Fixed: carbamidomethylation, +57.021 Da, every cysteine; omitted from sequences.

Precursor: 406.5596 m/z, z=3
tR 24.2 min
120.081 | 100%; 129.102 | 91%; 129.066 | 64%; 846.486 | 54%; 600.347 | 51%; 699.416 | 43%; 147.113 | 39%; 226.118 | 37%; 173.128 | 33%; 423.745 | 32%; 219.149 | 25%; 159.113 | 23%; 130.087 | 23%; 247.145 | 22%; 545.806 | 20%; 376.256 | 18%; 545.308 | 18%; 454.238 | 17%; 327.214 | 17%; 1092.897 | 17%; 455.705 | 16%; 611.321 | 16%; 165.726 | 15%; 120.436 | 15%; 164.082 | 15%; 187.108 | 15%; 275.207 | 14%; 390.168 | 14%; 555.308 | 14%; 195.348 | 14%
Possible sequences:
- GAGSVFVSHTKK 99%
Mods: none
Explained intensity: 75%
Cleavages seen: 7 of 11
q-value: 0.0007
Protein: Large ribosomal subunit protein uL2 (LOC113492691, A0A7E5VCT2)
Location: 11-22
Protein's organism: Trichoplusia ni
Fragment matches:
mz,ion
147.113,y1+
275.207,y2+
376.256,y3+
600.347,y5+
699.416,y6+
846.486,y7+
423.745,y7++
545.308,y10++
129.066,b2+
129.102,y1-H2O+
130.087,y1-NH3+
159.113,internal-SV-CO
187.108,internal-SV
219.149,internal-VF-CO
247.145,internal-VF
454.238,internal-SHTK
120.081,immonium F
545.806,y10++ isotope

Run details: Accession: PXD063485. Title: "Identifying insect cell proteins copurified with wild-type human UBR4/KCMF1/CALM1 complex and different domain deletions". Sample: Trichoplusia ni. The sample: strain: High Five cells; material: purified recombinant human UBR4/KCMF1/CALM1 complex with copurified insect proteins; extract: HisTrap affinity and size-exclusion purification. Enzyme used for proteolysis: trypsin. These are HCD spectra acquired on Orbitrap Exploris 480.